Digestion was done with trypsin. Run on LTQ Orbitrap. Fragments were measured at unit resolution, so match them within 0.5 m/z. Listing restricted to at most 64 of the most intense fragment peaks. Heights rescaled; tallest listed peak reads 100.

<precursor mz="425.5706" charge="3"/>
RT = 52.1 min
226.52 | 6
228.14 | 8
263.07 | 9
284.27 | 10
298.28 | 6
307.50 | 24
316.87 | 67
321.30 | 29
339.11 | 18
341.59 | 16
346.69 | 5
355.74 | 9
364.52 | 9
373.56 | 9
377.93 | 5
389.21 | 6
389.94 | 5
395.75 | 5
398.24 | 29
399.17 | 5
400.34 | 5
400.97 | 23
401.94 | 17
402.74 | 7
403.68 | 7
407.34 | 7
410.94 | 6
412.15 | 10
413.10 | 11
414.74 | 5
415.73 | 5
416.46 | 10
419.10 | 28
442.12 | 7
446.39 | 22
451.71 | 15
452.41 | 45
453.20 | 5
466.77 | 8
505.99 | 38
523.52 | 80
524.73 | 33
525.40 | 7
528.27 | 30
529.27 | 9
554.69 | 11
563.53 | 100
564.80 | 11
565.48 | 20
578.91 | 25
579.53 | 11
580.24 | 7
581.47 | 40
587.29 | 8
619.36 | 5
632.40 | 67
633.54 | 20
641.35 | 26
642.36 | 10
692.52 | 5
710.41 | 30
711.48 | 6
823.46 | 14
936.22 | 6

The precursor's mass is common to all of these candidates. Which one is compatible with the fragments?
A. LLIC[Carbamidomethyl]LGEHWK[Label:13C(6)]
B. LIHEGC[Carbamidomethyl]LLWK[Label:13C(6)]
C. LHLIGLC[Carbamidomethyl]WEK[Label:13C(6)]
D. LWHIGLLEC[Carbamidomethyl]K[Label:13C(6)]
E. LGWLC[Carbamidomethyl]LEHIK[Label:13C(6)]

Final answer: B, LIHEGC[Carbamidomethyl]LLWK[Label:13C(6)].

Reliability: very high, 99%
Labelled peaks: 321.30: y2-H2O, 346.69: b6-H2O++, 355.74: b6++, 412.15: b7++, 452.41: y3, 565.48: y4, 581.47: y9++, 710.41: b6, 711.48: b6 isotope, 823.46: b7